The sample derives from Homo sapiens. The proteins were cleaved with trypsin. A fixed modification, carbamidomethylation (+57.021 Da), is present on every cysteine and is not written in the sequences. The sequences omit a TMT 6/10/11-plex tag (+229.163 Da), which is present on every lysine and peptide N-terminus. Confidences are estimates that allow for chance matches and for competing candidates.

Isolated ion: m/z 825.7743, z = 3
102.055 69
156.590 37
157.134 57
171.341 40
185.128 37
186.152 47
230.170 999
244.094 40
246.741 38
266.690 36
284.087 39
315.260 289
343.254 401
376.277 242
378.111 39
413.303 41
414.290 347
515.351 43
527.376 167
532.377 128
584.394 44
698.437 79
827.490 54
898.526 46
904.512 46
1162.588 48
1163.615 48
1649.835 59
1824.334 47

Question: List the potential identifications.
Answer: {"IALGNEASTVQEEEQDRK": "confident"}

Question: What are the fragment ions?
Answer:
102.06 Imm-E
157.13 internal-AL-CO
185.13 internal-AL
230.17 tag ion
244.09 internal-NE
266.69 y_2^2+
315.26 a_1
343.25 b_1
376.28 y_1
414.29 b_2
515.35 y_2-NH3
527.38 b_3
532.38 y_2
584.39 b_4
698.44 b_5
827.49 b_6
898.53 b_7
904.51 y_5
1162.59 y_7

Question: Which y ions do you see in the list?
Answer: y1, y2, y5 and y7.

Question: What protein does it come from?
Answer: Serine/threonine-protein kinase Nek3 (NEK3, P51956), residues 300 to 317.

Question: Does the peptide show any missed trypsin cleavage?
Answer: The peptide has 1, after R17.